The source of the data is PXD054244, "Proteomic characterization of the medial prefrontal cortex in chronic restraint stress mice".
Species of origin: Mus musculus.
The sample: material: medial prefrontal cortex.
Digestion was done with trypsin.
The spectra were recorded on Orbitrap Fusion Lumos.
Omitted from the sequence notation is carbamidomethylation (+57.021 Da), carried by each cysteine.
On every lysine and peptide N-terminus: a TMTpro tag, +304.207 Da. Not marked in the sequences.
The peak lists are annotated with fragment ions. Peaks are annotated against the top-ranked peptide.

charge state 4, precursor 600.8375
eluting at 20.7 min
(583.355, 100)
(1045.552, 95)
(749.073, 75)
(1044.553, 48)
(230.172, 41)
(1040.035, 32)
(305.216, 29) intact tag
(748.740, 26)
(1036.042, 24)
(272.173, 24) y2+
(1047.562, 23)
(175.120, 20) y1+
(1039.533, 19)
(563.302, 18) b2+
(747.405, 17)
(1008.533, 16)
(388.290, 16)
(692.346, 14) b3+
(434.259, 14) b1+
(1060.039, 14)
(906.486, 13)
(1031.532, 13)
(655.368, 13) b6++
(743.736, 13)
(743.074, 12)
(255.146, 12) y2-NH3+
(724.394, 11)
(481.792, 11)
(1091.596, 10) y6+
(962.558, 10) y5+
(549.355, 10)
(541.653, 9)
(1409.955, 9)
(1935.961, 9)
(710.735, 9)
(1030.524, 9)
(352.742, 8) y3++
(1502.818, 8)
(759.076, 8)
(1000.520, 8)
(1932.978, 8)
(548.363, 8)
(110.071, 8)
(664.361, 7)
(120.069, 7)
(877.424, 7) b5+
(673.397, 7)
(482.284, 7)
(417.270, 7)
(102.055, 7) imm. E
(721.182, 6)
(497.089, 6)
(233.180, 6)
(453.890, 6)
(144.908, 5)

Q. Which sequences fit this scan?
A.
#1 EEEGQKEEEKPR | 0.99